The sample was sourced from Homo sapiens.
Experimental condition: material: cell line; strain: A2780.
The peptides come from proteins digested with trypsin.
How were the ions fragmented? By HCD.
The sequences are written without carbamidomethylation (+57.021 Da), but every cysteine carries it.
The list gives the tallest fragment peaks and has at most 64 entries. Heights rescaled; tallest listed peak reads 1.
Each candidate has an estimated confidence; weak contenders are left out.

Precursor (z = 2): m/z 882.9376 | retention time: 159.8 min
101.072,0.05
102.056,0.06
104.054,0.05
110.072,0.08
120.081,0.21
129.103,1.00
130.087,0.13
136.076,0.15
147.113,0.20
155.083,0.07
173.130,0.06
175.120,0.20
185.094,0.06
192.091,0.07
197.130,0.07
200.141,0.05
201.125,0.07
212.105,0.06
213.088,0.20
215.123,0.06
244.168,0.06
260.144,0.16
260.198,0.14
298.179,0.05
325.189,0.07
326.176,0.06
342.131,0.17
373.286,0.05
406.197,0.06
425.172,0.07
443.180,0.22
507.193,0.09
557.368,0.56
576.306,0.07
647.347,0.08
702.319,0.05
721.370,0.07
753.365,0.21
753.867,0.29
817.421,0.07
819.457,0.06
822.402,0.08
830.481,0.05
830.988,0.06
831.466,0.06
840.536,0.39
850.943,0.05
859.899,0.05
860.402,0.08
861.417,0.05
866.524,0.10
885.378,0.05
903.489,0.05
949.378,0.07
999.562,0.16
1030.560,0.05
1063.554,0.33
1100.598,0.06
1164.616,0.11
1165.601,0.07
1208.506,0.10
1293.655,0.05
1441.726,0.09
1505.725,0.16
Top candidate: MKPDETPM[Oxidation]FDPSLLK (99%)
Mods: oxidation on M8 | Formula: C78H125N17O25S2 | Theoretical neutral mass: 1763.8474 Da | Error: +7.5 ppm | Bond coverage: 10 of 14 | From protein: Glucosamine 6-phosphate N-acetyltransferase (GNPNAT1, Q96EK6) | Species: Homo sapiens | Measured neutral mass: 1763.861 Da | Residues whose order the peaks leave open: P3-D4, P7-M8, F9-D10, P11-S12
Interpreted peaks: 102.06 = immonium E, 104.05 = immonium M, 120.08 = immonium F, 129.10 = y1-H2O, 130.09 = y1-NH3, 147.11 = y1, 260.14 = b2, 260.20 = y2, 298.18 = int. PSL, 342.13 = int. PDE, 373.29 = y3, 443.18 = int. PDET, 507.19 = int. PM[Oxidation]FD, 557.37 = y5, 702.32 = b6, 721.37 = y13-CH4SO²⁺, 753.37 = y13²⁺, 753.87 = y13²⁺ iso1, 817.42 = y14²⁺, 819.46 = y7, 999.56 = y9-CH4SO, 1063.55 = y9, 1100.60 = y10-CH4SO, 1164.62 = y10, 1208.51 = b10, 1293.66 = y11, 1441.73 = y13-CH4SO, 1505.73 = y13